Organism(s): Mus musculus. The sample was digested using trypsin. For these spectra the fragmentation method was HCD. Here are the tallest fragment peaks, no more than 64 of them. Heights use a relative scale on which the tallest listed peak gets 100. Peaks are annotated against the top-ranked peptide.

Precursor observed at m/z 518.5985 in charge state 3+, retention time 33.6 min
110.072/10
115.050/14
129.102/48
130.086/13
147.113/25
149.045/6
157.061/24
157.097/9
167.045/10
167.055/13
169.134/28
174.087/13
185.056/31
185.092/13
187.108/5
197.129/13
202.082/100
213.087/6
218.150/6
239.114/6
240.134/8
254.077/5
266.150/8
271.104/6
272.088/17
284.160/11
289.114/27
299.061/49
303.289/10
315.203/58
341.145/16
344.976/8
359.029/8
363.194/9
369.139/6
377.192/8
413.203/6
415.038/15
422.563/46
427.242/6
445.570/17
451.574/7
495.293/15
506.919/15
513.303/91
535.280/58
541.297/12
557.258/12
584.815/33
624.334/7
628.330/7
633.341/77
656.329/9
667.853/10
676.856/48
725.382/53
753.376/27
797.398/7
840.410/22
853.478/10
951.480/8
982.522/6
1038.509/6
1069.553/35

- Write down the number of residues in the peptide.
  Residues: 15.

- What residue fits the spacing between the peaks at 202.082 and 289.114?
  Gap: 87.032 | Match: serine (S) | Residue mass: 87.032

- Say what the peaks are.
  147.11 y1 +K, 218.15 y2 +A, 315.20 y3 +P, 513.30 y5 +PT, 628.33 y6 +D, 725.38 y7 +P, 363.19 y7 2+, 853.48 y8 +K, 427.24 y8 2+, 982.52 y9 +E, 1069.55 y10 +S, 535.28 y10 2+, 584.82 y11 2+ +V, 633.34 y12 2+ +P, 422.56 y12 3+, 676.86 y13 2+ +S, 451.57 y13 3+, 202.08 b2 +SN, 289.11 b3 +S, 129.10 y1-H2O, 130.09 y1-NH3, 495.29 y5-H2O, 624.33 y12-H2O 2+, 667.85 y13-H2O 2+, 185.06 b2-NH3, 271.10 b3-H2O, 272.09 b3-NH3, 369.14 b4-NH3, 174.09 a2, 157.10 int. SP-CO, 169.13 int. PV-CO, 185.09 int. SP, 187.11 int. VS, 197.13 int. PV, 213.09 int. PD, 266.15 int. SPV-H2O, 284.16 int. SPV, 413.20 int. PVSE, 541.30 int. PVSEK

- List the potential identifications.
  SNSPVSEKPDPTPAK [secure, 99%]